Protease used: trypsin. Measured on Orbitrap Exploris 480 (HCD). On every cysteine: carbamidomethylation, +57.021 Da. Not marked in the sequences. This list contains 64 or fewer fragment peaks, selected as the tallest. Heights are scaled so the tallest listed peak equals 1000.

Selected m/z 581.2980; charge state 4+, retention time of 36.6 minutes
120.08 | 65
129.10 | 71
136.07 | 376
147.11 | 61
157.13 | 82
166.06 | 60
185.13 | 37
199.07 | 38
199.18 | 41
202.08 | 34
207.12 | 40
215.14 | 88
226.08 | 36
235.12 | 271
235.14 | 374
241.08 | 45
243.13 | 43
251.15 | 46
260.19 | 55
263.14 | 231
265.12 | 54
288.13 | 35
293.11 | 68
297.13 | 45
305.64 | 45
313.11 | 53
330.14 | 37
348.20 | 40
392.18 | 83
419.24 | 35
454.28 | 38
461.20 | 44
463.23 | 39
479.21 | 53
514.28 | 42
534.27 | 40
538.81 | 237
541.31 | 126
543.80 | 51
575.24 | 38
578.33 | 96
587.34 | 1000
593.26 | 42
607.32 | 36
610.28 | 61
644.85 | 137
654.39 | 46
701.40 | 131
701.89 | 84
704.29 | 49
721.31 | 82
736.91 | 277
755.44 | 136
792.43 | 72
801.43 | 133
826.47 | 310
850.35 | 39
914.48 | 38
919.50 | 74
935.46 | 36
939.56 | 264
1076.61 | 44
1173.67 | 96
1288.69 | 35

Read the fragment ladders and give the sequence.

Since the precursor at m/z 581.2980 has charge 4+, its neutral mass is 2321.163 Da.

y series | from C-terminus | start H2O + H+ (19.018):
y1 147.11: +128.09 = K
y2 260.19: +113.08 = L/I
y4 454.28: +194.09 = possibly G + H, or P + P
y5 541.31: +87.03 = S
y6 654.39: +113.08 = L/I
y7 755.44: +101.05 = T
y8 826.47: +71.03 = A
y9 939.56: +113.09 = L/I
y10 1076.61: +137.05 = H
y11 1173.67: +97.06 = P
y12 1288.69: +115.02 = D
Interval from the last y ion to the full peptide (MH+): 1033.48 = residues not identified by this step

b series (read from the N-terminus; start 1.007, a proton):
b2 263.14: +262.13 = possibly V + Y
b3 392.18: +129.04 = E
b4 479.21: +87.03 = S
b5 593.26: +114.05 = N
b6 721.31: +128.05 = Q
b7 850.35: +129.04 = E

Between the cleavages of b 850.35 and y 1288.69, by the precursor mass: 184.14 = possibly A + L/I

So far the sequence reads <262.13>ESNQE<184.14>DPHLATLS<194.09>LK, with masses in place of the unread parts. Read L as L or I.

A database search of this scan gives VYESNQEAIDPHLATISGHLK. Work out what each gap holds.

VY accounts for the 262.13 gap (calc. 262.132).
AI accounts for the 184.14 gap (calc. 184.121).
GH accounts for the 194.09 gap (calc. 194.080).
The whole peptide comes to 2321.165 Da, against 2321.163 measured.

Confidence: 0.99
Labelled peaks: 147.11 is y1 | 260.19 is y2 | 454.28 is y4 | 541.31 is y5 | 654.39 is y6 | 755.44 is y7 | 826.47 is y8 | 939.56 is y9 | 1076.61 is y10 | 538.81 is y10(2+) | 1173.67 is y11 | 587.34 is y11(2+) | 1288.69 is y12 | 644.85 is y12(2+) | 701.40 is y13(2+) | 736.91 is y14(2+) | 801.43 is y15(2+) | 263.14 is b2 | 392.18 is b3 | 479.21 is b4 | 593.26 is b5 | 721.31 is b6 | 850.35 is b7 | 129.10 is y1-H2O | 578.33 is y11-H2O(2+) | 792.43 is y15-H2O(2+) | 461.20 is b4-H2O | 575.24 is b5-H2O | 704.29 is b6-NH3 | 235.14 is a2 | 157.13 is int(AI-CO) | 185.13 is int(AI) | 202.08 is int(SN) | 207.12 is int(PH-CO) | 215.14 is int(TI) | 235.12 is int(PH) | 251.15 is int(HL) | 265.12 is int(YE-CO) | 293.11 is int(YE) | 330.14 is int(SNQ) | 348.20 is int(PHL) | 419.24 is int(PHLA) | 463.23 is int(IDPH) | 136.07 is immonium Y